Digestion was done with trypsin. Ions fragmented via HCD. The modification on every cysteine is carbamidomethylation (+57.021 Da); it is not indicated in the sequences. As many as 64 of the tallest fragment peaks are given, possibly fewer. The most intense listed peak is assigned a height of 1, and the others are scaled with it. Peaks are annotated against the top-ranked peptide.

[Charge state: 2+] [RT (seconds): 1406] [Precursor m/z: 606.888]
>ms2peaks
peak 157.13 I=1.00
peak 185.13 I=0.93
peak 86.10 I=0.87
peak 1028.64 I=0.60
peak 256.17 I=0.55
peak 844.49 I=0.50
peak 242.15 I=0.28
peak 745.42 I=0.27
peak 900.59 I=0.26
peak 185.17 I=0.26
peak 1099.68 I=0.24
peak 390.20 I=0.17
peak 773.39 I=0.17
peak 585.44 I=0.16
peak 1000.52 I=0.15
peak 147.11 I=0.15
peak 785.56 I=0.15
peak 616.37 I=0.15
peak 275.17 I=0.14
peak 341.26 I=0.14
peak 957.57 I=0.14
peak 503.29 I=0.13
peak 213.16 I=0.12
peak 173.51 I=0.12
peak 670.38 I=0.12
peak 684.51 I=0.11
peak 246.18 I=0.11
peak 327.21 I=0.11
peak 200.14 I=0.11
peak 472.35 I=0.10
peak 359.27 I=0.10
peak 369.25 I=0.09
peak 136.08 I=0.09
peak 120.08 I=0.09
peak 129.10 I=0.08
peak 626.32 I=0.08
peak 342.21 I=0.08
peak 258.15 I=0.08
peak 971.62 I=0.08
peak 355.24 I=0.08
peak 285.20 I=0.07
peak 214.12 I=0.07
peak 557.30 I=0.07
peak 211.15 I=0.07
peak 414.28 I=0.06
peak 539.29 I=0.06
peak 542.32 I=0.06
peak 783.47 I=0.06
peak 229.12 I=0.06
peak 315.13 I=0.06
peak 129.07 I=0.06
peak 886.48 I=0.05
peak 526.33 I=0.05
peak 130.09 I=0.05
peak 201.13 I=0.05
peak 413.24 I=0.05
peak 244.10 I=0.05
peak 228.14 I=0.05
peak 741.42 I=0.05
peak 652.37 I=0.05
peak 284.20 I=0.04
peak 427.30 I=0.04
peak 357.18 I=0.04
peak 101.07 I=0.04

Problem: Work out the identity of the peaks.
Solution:
- 86.10: imm(L/I)
- 101.07: AG-CO internal
- 129.07: AG internal
- 129.10: y1-H2O
- 130.09: y1-NH3
- 147.11: y1
- 157.13: a2
- 185.13: b2
- 185.17: VL-CO internal
- 201.13: TV internal
- 213.16: VL internal
- 242.15: b3
- 244.10: GAD internal
- 246.18: y2
- 315.13: AGAD internal
- 341.26: y3-H2O
- 359.27: y3
- 427.30: TVLL internal
- 472.35: y4
- 585.44: y5
- 684.51: y6
- 741.42: b8
- 785.56: y7
- 900.59: y8
- 971.62: y9
- 1028.64: y10
- 1099.68: y11

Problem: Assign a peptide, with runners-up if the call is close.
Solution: LAGADTVLLIVK
Confidence in the match: 99%

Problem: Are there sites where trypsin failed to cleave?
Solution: No missed sites.

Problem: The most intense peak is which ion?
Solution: The peak at m/z 157.13 is a2: the first 2 residues (LA), charge 1+, minus CO.